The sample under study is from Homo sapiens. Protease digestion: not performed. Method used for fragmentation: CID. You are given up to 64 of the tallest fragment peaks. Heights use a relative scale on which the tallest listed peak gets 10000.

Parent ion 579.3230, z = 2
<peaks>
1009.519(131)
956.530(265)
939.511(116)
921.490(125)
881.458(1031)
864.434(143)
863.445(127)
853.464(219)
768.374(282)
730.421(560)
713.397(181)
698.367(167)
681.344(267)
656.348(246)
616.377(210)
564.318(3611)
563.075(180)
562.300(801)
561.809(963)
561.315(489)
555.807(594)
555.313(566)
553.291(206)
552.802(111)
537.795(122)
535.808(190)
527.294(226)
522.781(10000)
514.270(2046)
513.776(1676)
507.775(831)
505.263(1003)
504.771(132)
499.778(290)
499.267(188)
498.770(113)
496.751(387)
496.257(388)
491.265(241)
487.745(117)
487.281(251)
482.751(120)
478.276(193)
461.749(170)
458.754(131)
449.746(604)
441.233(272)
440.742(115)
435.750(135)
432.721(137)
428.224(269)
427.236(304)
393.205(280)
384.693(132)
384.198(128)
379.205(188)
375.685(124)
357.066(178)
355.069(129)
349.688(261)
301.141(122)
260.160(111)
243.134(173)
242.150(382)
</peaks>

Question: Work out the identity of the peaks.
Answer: y(2) +QL (260.16); y(5) +RSL (616.38); y(6) +N (730.42); y(8)^2+ +SR (487.28); y(9)^2+ +P (535.81); b(4) (428.22); b(6) +NR (698.37); b(6)^2+ (349.69); b(7)^2+ +S (393.21); b(8)^2+ +L (449.75); b(9)^2+ +Q (513.78); y(2)-18 (242.15); y(2)-17 (243.13); y(6)-17 (713.40); y(8)-17 (956.53); y(8)-18^2+ (478.28); y(9)-17^2+ (527.29); b(6)-17 (681.34); b(7)-17 (768.37); b(7)-18^2+ (384.20); b(7)-17^2+ (384.69); b(8)-17 (881.46); b(8)-18^2+ (440.74); b(8)-17^2+ (441.23); b(9)-17 (1009.52); b(9)-18^2+ (504.77); b(9)-17^2+ (505.26)

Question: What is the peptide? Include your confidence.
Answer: SPSRNRSLQL
Confidence: 99%

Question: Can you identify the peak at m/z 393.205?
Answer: The peak at m/z 393.205 is assigned to b(7)^2+, which represents the first 7 residues (SPSRNRS), charge 2+.

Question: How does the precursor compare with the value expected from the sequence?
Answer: With a calculated m/z of 579.3229, the error comes to +0.2 ppm.

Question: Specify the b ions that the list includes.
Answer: b4, b6, b7, b8 and b9.